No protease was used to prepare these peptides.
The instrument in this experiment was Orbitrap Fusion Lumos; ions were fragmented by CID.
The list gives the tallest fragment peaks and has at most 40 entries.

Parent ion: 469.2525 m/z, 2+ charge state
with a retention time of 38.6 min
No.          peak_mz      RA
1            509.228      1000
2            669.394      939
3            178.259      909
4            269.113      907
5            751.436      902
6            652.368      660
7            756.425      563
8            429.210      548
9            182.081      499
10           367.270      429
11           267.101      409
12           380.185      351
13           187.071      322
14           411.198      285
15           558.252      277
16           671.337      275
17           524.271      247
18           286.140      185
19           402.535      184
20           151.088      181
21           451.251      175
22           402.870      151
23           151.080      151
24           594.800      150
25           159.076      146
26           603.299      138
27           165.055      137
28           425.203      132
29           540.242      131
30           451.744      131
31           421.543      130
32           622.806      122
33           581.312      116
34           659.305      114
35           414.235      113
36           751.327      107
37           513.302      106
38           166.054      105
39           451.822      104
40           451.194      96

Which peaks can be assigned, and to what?
  182.08 y1
  269.11 y2
  425.20 y4
  524.27 y5
  652.37 y6
  751.44 y7
  187.07 b2
  286.14 b3
  414.24 b4
  513.30 b5
  669.39 b7
  756.43 b8
  159.08 a2

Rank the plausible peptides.
GEVKVGVSY
Certainty: very strong, 99%

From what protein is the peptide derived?
Adenylosuccinate synthetase isozyme 1 (ADSS1, Q8N142), residues 371 to 379.